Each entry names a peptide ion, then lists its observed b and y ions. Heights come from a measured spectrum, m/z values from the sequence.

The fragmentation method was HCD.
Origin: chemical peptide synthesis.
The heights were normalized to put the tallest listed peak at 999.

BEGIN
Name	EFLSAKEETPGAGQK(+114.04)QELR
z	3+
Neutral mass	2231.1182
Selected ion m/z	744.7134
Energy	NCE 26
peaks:
175.119=100 "y1" | 277.118=270 "b2" | 288.203=130 "y2" | 390.202=60 "b3" | 394.225=40 "y5++"
417.246=70 "y3" | 458.254=50 "y6++" | 477.234=30 "b4" | 486.765=220 "y7++" | 518.253=10 "b9++"
522.283=100 "y8++" | 545.304=200 "y4" | 548.271=20 "b5" | 550.794=20 "y9++" | 595.290=40 "b11++"
599.320=999 "y10++" | 630.809=20 "b12++" | 649.844=110 "y11++" | 676.366=20 "b6" | 714.365=50 "y12++"
778.887=50 "y13++" | 787.442=190 "y5" | 805.409=20 "b7" | 842.934=110 "y14++" | 844.418=40 "b15++"
878.453=120 "y15++" | 908.447=10 "b16++" | 915.501=70 "y6" | 921.969=330 "y16++" | 934.452=90 "b8"
972.522=250 "y7" | 972.969=40 "b17++" | 978.511=290 "y17++" | 1029.510=30 "b18++" | 1035.499=280 "b9"
1043.559=60 "y8" | 1100.581=110 "y9" | 1189.573=40 "b11" | 1197.633=140 "y10" | 1260.611=50 "b12"
END

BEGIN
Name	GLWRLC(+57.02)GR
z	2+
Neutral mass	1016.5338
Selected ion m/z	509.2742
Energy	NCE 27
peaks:
171.113=205 "b2" | 175.119=615 "y1" | 232.140=230 "y2" | 357.192=128 "b3" | 392.171=371 "y3"
424.221=230 "y6++" | 505.255=999 "y4" | 513.293=346 "b4" | 626.377=192 "b5" | 786.408=230 "b6"
843.429=371 "b7"
END

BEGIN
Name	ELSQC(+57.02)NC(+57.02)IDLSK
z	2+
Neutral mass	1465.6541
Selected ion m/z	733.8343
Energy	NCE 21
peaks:
147.113=130 "y1" | 234.145=420 "y2" | 243.134=150 "b2" | 330.166=50 "b3" | 347.229=180 "y3"
458.225=50 "b4" | 462.256=380 "y4" | 505.226=40 "y8++" | 569.255=270 "y9++" | 575.340=110 "y5"
612.771=999 "y10++" | 618.255=40 "b5" | 669.313=50 "y11++" | 732.298=10 "b6" | 735.371=150 "y6"
849.413=300 "y7" | 1005.413=60 "b8" | 1009.444=549 "y8" | 1120.440=90 "b9" | 1137.503=110 "y9"
1224.535=280 "y10" | 1233.524=60 "b10" | 1320.556=30 "b11"
END

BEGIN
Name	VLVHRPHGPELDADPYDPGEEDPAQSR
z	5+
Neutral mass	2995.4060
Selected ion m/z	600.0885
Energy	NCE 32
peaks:
175.119=50 "y1" | 213.160=100 "b2" | 262.151=90 "y2" | 279.653=470 "y5++" | 312.228=10 "b3"
337.167=30 "y6++" | 390.210=280 "y3" | 448.764=10 "b8++" | 449.287=30 "b4" | 450.914=40 "b12+++"
461.247=250 "y4" | 512.935=30 "b14+++" | 543.247=240 "y10++" | 558.299=989 "y5" | 561.812=170 "b10++"
600.760=90 "y11++" | 605.388=100 "b5" | 618.354=90 "b11++" | 673.326=150 "y6" | 675.867=420 "b12++"
711.386=170 "b13++" | 730.818=30 "y13++" | 768.900=999 "b14++" | 802.369=120 "y7" | 817.426=60 "b15++"
839.500=80 "b7" | 896.521=40 "b8" | 898.958=40 "b16++" | 931.412=40 "y8" | 956.471=200 "b17++"
988.433=100 "y9" | 1085.486=70 "y10" | 1200.513=20 "y11" | 1536.792=20 "b14"
END

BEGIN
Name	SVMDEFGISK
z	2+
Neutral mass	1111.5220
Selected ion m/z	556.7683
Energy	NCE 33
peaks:
147.113=30 "y1" | 187.108=440 "b2" | 234.145=200 "y2" | 347.229=50 "y3" | 404.250=160 "y4"
463.718=30 "y8++" | 551.319=190 "y5" | 680.361=220 "y6" | 795.388=500 "y7" | 926.429=999 "y8"
END

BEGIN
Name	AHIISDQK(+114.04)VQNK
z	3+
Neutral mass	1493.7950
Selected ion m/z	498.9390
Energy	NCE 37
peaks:
147.113=120 "y1" | 209.103=999 "b2" | 261.156=340 "y2" | 322.187=739 "b3" | 389.214=180 "y3"
435.271=190 "b4" | 488.283=370 "y4" | 522.303=70 "b5" | 637.330=150 "b6" | 730.421=90 "y5"
765.389=100 "b7" | 858.479=20 "y6" | 973.506=10 "y7" | 1007.527=20 "b8" | 1060.538=60 "y8"
END

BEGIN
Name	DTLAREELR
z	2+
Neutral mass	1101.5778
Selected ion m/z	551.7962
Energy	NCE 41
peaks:
175.119=999 "y1" | 217.082=340 "b2" | 288.203=869 "y2" | 330.166=90 "b3" | 351.698=30 "y5++"
387.217=50 "y6++" | 401.203=40 "b4" | 417.246=140 "y3" | 443.759=40 "y7++" | 494.283=470 "y8++"
546.288=230 "y4" | 557.304=110 "b5" | 686.347=160 "b6" | 773.426=20 "y6" | 815.389=300 "b7"
928.473=40 "b8"
END

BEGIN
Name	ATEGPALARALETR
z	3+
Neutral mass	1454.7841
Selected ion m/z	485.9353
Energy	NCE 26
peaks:
173.092=130 "b2" | 276.167=90 "y2" | 359.156=10 "b4" | 408.738=60 "y7++" | 465.280=40 "y8++"
500.799=20 "y9++" | 549.325=250 "y10++" | 577.836=759 "y11++" | 642.357=999 "y12++" | 692.881=80 "y13++"
END

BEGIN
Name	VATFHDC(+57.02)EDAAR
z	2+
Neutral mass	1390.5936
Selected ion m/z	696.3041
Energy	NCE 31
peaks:
171.113=230 "b2" | 175.119=120 "y1" | 272.160=210 "b3" | 317.193=350 "y3" | 487.193=999 "y8++"
556.288=100 "b5" | 560.727=400 "y9++" | 611.251=629 "y10++" | 646.770=440 "y11++" | 721.293=400 "y6"
836.320=889 "y7" | 973.379=839 "y8" | 1075.415=110 "b9" | 1120.448=260 "y9" | 1221.495=200 "y10"
END

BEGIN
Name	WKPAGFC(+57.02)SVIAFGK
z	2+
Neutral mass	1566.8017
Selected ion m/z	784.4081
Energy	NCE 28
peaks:
147.113=20 "y1" | 204.134=70 "y2" | 315.182=310 "b2" | 351.203=60 "y3" | 422.240=60 "y4"
535.324=40 "y5" | 627.321=619 "y12++" | 634.392=10 "y6" | 691.368=110 "y13++" | 721.424=30 "y7"
881.455=50 "y8" | 1028.523=30 "y9" | 1033.492=10 "b9" | 1085.545=90 "y10" | 1156.582=50 "y11"
1217.614=20 "b11" | 1253.635=999 "y12" | 1364.682=20 "b12"
END

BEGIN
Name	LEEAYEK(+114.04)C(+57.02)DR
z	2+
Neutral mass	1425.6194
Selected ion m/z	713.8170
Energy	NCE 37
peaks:
175.119=430 "y1" | 243.134=829 "b2" | 290.146=70 "y2" | 372.177=290 "b3" | 443.214=120 "b4"
450.177=370 "y3" | 492.714=60 "y6++" | 692.314=669 "y4" | 821.357=769 "y5" | 984.420=999 "y6"
1055.458=899 "y7" | 1184.500=779 "y8" | 1313.543=210 "y9"
END